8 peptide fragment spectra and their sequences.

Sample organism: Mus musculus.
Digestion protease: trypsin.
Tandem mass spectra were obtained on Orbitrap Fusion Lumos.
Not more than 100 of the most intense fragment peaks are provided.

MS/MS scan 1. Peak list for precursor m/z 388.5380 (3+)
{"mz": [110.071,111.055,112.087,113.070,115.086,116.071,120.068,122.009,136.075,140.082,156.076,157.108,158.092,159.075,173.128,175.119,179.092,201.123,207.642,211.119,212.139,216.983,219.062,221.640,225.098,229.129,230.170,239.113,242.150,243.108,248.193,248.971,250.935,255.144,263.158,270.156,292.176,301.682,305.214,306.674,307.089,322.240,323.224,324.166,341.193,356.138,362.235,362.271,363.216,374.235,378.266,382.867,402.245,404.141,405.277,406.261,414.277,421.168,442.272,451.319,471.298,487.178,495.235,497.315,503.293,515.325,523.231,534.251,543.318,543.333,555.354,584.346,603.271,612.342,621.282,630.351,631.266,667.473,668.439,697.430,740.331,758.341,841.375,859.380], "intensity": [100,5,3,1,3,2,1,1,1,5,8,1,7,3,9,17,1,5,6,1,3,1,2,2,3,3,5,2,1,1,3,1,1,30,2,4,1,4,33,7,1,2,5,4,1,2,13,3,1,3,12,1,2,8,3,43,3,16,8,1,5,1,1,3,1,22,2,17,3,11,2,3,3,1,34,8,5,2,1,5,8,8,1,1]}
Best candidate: [+304.2071]-THSLC[+45.9877]PR
Conf.: 0.90
Protein match: Apolipoprotein C-IV (Apoc4, Q61268)
Precursor neutral mass: 1162.592 Da
Interpreted peaks: 175.119 -> y1 | 421.168 -> y3 | 534.251 -> y4 | 621.282 -> y5 | 758.341 -> y6 | 406.261 -> b1 | 543.318 -> b2 | 630.351 -> b3 | 157.108 -> y1-H2O | 158.092 -> y1-NH3 | 255.144 -> y2-NH3 | 404.141 -> y3-NH3 | 603.271 -> y5-H2O | 740.331 -> y6-H2O | 263.158 -> b2-H2O++ | 612.342 -> b3-H2O | 306.674 -> b3-H2O++ | 363.216 -> b4-H2O++ | 378.266 -> a1 | 515.325 -> a2 | 173.128 -> int(SL-CO) | 201.123 -> int(SL) | 225.098 -> int(HS) | 487.178 -> int(HSLC[+45.9877]) | 110.071 -> imm. H | 112.087 -> imm. R-NH3 | 305.214 -> whole tag

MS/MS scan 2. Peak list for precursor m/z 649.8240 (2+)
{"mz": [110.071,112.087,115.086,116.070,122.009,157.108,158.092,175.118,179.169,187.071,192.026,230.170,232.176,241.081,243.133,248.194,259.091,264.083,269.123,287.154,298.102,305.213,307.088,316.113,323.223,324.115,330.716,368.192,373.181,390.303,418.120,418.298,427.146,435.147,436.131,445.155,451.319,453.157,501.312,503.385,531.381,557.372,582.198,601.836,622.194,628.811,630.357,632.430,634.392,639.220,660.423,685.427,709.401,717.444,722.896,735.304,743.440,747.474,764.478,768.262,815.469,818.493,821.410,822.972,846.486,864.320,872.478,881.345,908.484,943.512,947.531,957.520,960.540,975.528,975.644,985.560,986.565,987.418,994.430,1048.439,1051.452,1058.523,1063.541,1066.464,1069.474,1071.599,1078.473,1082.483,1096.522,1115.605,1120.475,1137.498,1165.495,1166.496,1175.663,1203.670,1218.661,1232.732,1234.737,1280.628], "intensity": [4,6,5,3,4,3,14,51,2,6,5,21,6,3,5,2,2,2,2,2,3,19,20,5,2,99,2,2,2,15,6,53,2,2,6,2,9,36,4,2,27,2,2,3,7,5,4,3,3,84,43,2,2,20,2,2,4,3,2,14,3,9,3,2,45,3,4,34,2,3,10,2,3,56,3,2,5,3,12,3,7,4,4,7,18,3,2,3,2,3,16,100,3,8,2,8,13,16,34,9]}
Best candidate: [+304.2071]-LLEGEEC[+45.9877]R
Conf.: 0.90
Precursor neutral mass: 1297.633 Da
Interpreted peaks: 175.118 -> y1 | 324.115 -> y2 | 453.157 -> y3 | 582.198 -> y4 | 639.220 -> y5 | 768.262 -> y6 | 881.345 -> y7 | 418.298 -> b1 | 531.381 -> b2 | 660.423 -> b3 | 717.444 -> b4 | 846.486 -> b5 | 975.528 -> b6 | 157.108 -> y1-H2O | 158.092 -> y1-NH3 | 307.088 -> y2-NH3 | 435.147 -> y3-H2O | 436.131 -> y3-NH3 | 622.194 -> y5-NH3 | 864.320 -> y7-NH3 | 957.520 -> b6-H2O | 390.303 -> a1 | 503.385 -> a2 | 632.430 -> a3 | 818.493 -> a5 | 947.531 -> a6 | 187.071 -> int(EG) | 241.081 -> int(EE-H2O) | 243.133 -> int(LE) | 259.091 -> int(EE) | 298.102 -> int(EGE-H2O) | 316.113 -> int(EGE) | 445.155 -> int(EGEE) | 112.087 -> imm. R-NH3 | 305.213 -> whole tag

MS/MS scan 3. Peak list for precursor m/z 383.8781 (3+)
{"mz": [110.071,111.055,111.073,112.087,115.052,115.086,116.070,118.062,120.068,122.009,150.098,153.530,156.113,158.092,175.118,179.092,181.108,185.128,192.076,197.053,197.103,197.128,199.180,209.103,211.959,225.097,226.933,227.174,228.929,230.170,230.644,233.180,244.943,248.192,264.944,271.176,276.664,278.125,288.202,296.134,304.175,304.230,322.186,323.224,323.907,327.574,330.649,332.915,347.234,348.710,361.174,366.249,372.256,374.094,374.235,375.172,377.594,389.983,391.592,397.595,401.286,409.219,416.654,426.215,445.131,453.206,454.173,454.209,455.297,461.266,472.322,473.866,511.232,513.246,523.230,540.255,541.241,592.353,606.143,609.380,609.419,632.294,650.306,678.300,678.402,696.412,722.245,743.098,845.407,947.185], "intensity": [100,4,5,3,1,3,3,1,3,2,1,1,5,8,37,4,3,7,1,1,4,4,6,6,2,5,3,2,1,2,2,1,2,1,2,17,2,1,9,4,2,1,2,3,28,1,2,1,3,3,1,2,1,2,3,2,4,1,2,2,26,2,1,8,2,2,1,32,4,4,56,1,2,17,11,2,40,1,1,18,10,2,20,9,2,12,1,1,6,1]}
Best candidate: [+304.2071]-C[+45.9877]SHALIR
Conf.: 0.90
Protein match: Putative hydrolase DDAH2 (Ddah2, Q99LD8)
Precursor neutral mass: 1148.612 Da
Interpreted peaks: 175.118 -> y1 | 288.202 -> y2 | 401.286 -> y3 | 472.322 -> y4 | 609.380 -> y5 | 696.412 -> y6 | 348.710 -> y6++ | 454.209 -> b1 | 541.241 -> b2 | 678.300 -> b3 | 375.172 -> b4++ | 158.092 -> y1-NH3 | 271.176 -> y2-NH3 | 455.297 -> y4-NH3 | 592.353 -> y5-NH3 | 678.402 -> y6-H2O | 523.230 -> b2-H2O | 330.649 -> b3-H2O++ | 426.215 -> a1 | 513.246 -> a2 | 650.306 -> a3 | 181.108 -> int(HA-CO) | 185.128 -> int(AL) | 197.103 -> int(SH-CO) | 199.180 -> int(LI-CO) | 209.103 -> int(HA) | 225.097 -> int(SH) | 227.174 -> int(LI) | 278.125 -> int(SHA-H2O) | 296.134 -> int(SHA) | 322.186 -> int(HAL) | 409.219 -> int(SHAL) | 110.071 -> imm. H | 112.087 -> imm. R-NH3 | 111.073 -> imm. H iso1

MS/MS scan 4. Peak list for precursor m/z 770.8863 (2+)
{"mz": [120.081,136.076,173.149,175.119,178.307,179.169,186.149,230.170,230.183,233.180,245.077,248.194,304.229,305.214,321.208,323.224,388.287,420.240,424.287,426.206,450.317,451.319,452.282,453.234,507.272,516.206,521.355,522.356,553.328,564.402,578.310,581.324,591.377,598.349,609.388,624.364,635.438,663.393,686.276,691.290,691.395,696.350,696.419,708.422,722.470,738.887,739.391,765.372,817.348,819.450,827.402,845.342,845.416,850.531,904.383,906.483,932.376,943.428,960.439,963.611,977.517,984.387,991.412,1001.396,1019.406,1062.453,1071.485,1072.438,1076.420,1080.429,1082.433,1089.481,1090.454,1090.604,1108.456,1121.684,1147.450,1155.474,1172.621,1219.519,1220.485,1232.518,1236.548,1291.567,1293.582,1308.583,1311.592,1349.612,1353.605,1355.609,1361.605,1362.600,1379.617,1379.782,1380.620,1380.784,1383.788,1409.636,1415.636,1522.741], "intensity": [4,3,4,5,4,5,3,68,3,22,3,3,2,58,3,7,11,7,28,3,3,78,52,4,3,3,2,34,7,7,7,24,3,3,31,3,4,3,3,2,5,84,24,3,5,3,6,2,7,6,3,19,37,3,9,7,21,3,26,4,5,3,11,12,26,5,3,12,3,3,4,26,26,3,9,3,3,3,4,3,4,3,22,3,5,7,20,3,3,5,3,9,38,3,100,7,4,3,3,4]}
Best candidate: [+304.2071]-FEDC[+45.9877]SSAK[+304.2071]
Conf.: 0.90
Protein match: ATP-dependent RNA helicase DHX15 (Dhx15, O35286)
Precursor neutral mass: 1539.758 Da
Interpreted peaks: 451.319 -> y1 | 522.356 -> y2 | 609.388 -> y3 | 696.419 -> y4 | 845.416 -> y5 | 960.439 -> y6 | 1089.481 -> y7 | 452.282 -> b1 | 581.324 -> b2 | 696.350 -> b3 | 845.342 -> b4 | 932.376 -> b5 | 1019.406 -> b6 | 1090.454 -> b7 | 591.377 -> y3-H2O | 827.402 -> y5-H2O | 1001.396 -> b6-H2O | 1072.438 -> b7-H2O | 424.287 -> a1 | 553.328 -> a2 | 817.348 -> a4 | 904.383 -> a5 | 991.412 -> a6 | 1062.453 -> a7 | 245.077 -> int(ED) | 120.081 -> imm. F | 305.214 -> whole tag

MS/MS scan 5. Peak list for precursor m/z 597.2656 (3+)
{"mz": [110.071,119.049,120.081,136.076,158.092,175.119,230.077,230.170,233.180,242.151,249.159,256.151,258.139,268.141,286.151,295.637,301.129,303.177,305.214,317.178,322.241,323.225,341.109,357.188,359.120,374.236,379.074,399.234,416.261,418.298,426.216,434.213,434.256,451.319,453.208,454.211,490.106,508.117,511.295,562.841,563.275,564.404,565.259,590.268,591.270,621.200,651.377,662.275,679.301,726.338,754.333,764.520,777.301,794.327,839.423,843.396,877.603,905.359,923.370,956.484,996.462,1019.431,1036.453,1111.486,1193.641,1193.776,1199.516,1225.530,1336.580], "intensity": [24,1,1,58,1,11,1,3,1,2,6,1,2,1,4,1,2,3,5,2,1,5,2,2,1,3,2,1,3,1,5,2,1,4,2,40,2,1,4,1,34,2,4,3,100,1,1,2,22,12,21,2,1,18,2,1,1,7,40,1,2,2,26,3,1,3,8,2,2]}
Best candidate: [+304.2071]-C[+45.9877]HYIEDNC[+45.9877]LQR
Conf.: 0.90
Protein match: ATP synthase subunit s, mitochondrial (Dmac2l, Q9CRA7)
Precursor neutral mass: 1788.775 Da
Interpreted peaks: 175.119 -> y1 | 303.177 -> y2 | 416.261 -> y3 | 565.259 -> y4 | 679.301 -> y5 | 794.327 -> y6 | 923.370 -> y7 | 1036.453 -> y8 | 1199.516 -> y9 | 1336.580 -> y10 | 454.211 -> b1 | 591.270 -> b2 | 754.333 -> b3 | 434.213 -> b4++ | 996.462 -> b5 | 1111.486 -> b6 | 1225.530 -> b7 | 158.092 -> y1-NH3 | 286.151 -> y2-NH3 | 399.234 -> y3-NH3 | 662.275 -> y5-NH3 | 777.301 -> y6-NH3 | 905.359 -> y7-H2O | 1019.431 -> y8-NH3 | 426.216 -> a1 | 563.275 -> a2 | 726.338 -> a3 | 230.077 -> int(DN) | 242.151 -> int(LQ) | 301.129 -> int(HY) | 341.109 -> int(EDN-H2O) | 359.120 -> int(EDN) | 379.074 -> int(DNC[+45.9877]) | 508.117 -> int(EDNC[+45.9877]) | 110.071 -> imm. H | 136.076 -> imm. Y | 305.214 -> whole tag

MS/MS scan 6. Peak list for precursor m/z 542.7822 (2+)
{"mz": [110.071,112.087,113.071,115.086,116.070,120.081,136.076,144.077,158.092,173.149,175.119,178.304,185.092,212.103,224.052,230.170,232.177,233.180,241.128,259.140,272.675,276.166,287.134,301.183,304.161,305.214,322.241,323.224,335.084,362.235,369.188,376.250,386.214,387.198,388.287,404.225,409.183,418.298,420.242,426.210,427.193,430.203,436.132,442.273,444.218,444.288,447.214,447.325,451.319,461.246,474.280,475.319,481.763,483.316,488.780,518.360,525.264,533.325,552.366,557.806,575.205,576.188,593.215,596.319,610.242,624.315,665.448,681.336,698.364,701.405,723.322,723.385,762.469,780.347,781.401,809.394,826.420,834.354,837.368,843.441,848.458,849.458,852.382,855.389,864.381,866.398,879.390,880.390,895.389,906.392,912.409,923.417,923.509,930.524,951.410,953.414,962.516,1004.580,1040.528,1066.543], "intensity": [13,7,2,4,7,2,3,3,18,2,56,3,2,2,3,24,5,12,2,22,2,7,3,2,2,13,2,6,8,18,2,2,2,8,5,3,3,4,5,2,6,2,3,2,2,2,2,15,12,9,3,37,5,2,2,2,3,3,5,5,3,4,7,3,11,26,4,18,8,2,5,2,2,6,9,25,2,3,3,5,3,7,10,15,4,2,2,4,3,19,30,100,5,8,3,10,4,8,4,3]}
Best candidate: [+304.2071]-GIC[+45.9877]GQTR
Conf.: 0.90
Precursor neutral mass: 1083.550 Da
Interpreted peaks: 175.119 -> y1 | 276.166 -> y2 | 404.225 -> y3 | 461.246 -> y4 | 610.242 -> y5 | 723.322 -> y6 | 362.235 -> b1 | 475.319 -> b2 | 624.315 -> b3 | 681.336 -> b4 | 809.394 -> b5 | 158.092 -> y1-NH3 | 259.140 -> y2-NH3 | 386.214 -> y3-H2O | 387.198 -> y3-NH3 | 444.218 -> y4-NH3 | 593.215 -> y5-NH3 | 447.325 -> a2 | 596.319 -> a3 | 781.401 -> a5 | 287.134 -> int(GQT) | 335.084 -> int(C[+45.9877]GQ) | 436.132 -> int(C[+45.9877]GQT) | 112.087 -> imm. R-NH3 | 305.214 -> whole tag

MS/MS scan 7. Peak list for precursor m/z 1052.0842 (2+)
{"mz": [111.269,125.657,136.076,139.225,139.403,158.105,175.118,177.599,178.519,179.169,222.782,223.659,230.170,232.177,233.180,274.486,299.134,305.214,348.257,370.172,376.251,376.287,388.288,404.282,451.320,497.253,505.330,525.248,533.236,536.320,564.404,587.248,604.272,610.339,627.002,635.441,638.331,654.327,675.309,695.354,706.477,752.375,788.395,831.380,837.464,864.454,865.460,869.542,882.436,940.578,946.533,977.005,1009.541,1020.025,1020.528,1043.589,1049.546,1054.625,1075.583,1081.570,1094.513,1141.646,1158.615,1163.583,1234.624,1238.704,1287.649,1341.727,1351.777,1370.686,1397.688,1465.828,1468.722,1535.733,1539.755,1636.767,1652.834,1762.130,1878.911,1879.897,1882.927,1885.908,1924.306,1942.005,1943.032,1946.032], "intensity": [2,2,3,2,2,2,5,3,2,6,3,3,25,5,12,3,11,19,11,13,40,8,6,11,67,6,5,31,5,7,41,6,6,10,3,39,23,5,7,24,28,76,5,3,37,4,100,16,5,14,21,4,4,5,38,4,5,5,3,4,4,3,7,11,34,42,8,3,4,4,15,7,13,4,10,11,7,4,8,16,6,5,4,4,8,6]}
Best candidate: [+304.2071]-AC[+45.9877]LGGLPSNAYAAIK[+304.2071]
Conf.: 0.90
Protein match: Cathepsin F (Ctsf, Q9R013)
Precursor neutral mass: 2102.154 Da
Interpreted peaks: 451.320 -> y1 | 564.404 -> y2 | 635.441 -> y3 | 706.477 -> y4 | 869.542 -> y5 | 940.578 -> y6 | 1054.625 -> y7 | 1141.646 -> y8 | 1238.704 -> y9 | 1351.777 -> y10 | 1465.828 -> y12 | 864.454 -> y14++ | 376.251 -> b1 | 525.248 -> b2 | 638.331 -> b3 | 695.354 -> b4 | 752.375 -> b5 | 865.460 -> b6 | 1049.546 -> b8 | 1163.583 -> b9 | 1234.624 -> b10 | 1397.688 -> b11 | 1468.722 -> b12 | 1539.755 -> b13 | 1652.834 -> b14 | 348.257 -> a1 | 497.253 -> a2 | 610.339 -> a3 | 837.464 -> a6 | 299.134 -> int(PSN) | 370.172 -> int(PSNA) | 533.236 -> int(PSNAY) | 604.272 -> int(PSNAYA) | 136.076 -> imm. Y | 305.214 -> whole tag

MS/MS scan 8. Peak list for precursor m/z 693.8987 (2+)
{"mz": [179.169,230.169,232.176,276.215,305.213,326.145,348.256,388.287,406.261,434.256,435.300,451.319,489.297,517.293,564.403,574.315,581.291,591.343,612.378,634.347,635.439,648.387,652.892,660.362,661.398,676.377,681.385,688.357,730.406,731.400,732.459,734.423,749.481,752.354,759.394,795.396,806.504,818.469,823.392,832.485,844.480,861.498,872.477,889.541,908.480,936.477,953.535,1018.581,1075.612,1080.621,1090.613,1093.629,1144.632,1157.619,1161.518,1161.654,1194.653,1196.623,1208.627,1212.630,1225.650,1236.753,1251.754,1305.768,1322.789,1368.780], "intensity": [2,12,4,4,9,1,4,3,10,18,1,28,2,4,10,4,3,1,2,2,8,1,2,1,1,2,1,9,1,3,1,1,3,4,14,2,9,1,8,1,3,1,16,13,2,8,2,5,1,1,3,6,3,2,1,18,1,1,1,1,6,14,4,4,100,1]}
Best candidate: [+304.2071]-EM[+15.9949]GNAIK[+304.2071]
Conf.: 0.99
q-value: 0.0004
Protein match: Caveolae-associated protein 4 (Cavin4, A2AMM0)
Precursor neutral mass: 1385.783 Da
Residues whose order the peaks leave open: none
Interpreted peaks: 451.319 -> y1 | 564.403 -> y2 | 635.439 -> y3 | 749.481 -> y4 | 806.504 -> y5 | 953.535 -> y6 | 434.256 -> b1 | 581.291 -> b2 | 752.354 -> b4 | 823.392 -> b5 | 936.477 -> b6 | 732.459 -> y4-NH3 | 889.541 -> y6-CH4SO | 517.293 -> b2-CH4SO | 574.315 -> b3-CH4SO | 688.357 -> b4-CH4SO | 759.394 -> b5-CH4SO | 872.477 -> b6-CH4SO | 406.261 -> a1 | 795.396 -> a5 | 908.480 -> a6 | 305.213 -> whole tag